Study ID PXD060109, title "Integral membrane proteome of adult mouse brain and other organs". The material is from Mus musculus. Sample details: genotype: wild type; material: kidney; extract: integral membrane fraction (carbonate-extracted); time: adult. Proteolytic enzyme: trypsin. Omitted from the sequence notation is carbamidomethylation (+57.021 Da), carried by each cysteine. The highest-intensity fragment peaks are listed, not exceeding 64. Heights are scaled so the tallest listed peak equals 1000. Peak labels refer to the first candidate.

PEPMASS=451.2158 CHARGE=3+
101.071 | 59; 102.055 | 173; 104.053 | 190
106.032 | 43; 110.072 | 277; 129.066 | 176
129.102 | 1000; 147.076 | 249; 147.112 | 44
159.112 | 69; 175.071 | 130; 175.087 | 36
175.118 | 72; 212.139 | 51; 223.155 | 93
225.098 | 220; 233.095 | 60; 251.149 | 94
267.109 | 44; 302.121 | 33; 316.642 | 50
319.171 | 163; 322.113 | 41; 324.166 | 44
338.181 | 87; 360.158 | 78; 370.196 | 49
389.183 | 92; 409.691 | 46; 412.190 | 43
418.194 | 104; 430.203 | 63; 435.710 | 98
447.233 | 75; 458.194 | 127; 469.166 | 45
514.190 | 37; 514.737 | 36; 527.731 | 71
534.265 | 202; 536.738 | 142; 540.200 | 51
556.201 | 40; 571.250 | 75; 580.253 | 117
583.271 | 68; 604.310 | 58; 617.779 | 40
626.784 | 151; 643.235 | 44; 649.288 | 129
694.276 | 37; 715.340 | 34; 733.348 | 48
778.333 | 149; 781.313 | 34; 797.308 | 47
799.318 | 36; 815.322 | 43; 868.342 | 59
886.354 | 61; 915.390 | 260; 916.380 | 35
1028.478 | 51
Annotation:
* 175.118 = y1 +R
* 319.171 = y3 +GS
* 447.233 = y4 +Q
* 534.265 = y5 +S
* 649.288 = y6 +D
* 778.333 = y7 +E
* 915.390 = y8 +H
* 458.194 = y8^2
* 1028.478 = y9 +I
* 514.737 = y9^2
* 583.271 = y10^2 +H
* 389.183 = y10^3
* 626.784 = y11^2 +S
* 418.194 = y11^3
* 324.166 = b3 +VSH
* 409.691 = b7^2
* 430.203 = y4-NH3
* 617.779 = y11-H2O^2
* 536.738 = b10-H2O^2
* 580.253 = b11-H2O^2
* 159.112 = a2
* 338.181 = int(SHI)
* 469.166 = int(HEDS)
* 101.071 = imm(Q)
* 102.055 = imm(E)
* 110.072 = imm(H)
Likeliest peptide: VSHIHEDSQGSR (0.99)
PTMs: none; Error: -1.5 ppm; Matched intensity: 44%; Backbone bonds with an ion: 10 of 11; Taxon: Mus musculus; Measured neutral mass: 1350.626 Da